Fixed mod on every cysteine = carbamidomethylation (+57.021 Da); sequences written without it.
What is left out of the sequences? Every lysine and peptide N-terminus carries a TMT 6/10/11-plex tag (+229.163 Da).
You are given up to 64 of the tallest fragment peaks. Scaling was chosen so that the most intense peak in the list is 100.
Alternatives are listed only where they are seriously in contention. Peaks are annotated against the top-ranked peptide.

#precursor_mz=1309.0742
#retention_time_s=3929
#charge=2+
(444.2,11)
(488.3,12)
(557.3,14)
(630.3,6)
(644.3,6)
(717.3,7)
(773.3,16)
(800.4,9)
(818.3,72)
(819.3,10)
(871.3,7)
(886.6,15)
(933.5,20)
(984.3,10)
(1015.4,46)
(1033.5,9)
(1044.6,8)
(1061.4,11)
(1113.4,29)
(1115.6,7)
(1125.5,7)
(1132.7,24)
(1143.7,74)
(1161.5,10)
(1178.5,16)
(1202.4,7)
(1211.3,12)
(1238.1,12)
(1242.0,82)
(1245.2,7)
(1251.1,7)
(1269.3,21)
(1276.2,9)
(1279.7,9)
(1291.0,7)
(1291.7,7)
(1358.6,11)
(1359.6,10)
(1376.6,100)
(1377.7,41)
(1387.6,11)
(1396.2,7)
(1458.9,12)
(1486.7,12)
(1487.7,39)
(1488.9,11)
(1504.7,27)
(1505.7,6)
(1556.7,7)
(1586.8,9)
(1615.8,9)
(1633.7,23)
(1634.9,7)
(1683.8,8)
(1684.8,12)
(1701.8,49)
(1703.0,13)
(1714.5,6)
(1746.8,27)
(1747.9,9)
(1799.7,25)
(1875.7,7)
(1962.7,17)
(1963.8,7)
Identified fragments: 444.2 [y4], 630.3 [y6], 717.3 [y7], 818.3 [y8], 933.5 [y9], 1061.4 [y10], 1279.7 [y12], 1376.6 [y13], 1504.7 [y14], 1633.7 [y15], 1746.8 [y16], 488.3 [b2], 871.3 [b5], 984.3 [b6], 1113.4 [b7], 1556.7 [b11], 1684.8 [b12], 1799.7 [b13], 800.4 [y8-H2O], 1044.6 [y10-NH3], 1115.6 [y11-NH3], 1358.6 [y13-H2O], 1486.7 [y14-H2O], 1487.7 [y14-NH3], 1615.8 [y15-H2O], 557.3 [b3-H3PO4], 644.3 [b4-H3PO4], 773.3 [b5-H3PO4], 1015.4 [b7-H3PO4], 1143.7 [b8-H3PO4], 1387.6 [b10-H3PO4], 1586.8 [b12-H3PO4], 1701.8 [b13-H3PO4], 819.3 [y8 13C], 1377.7 [y13 13C], 1488.9 [y14-NH3 13C], 1505.7 [y14 13C], 1634.9 [y15 13C], 1747.9 [y16 13C]
Candidates:
1. EES[Phospho]SELEQPFAQDTSSVGPDR: low, 60%
2. EESS[Phospho]ELEQPFAQDTSSVGPDR: low, 40%
Same sequence; the site is what is uncertain.

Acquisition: Sample species: Homo sapiens. Conditions of this sample: strain: HEK293T; material: cells; extract: phosphopeptide enrichment (Fe-NTA); fraction: 2. Protein digestion was performed with trypsin. Peptides were fragmented with CID and the spectra were recorded on Orbitrap Fusion Lumos. Fragment tolerance: 0.5 m/z.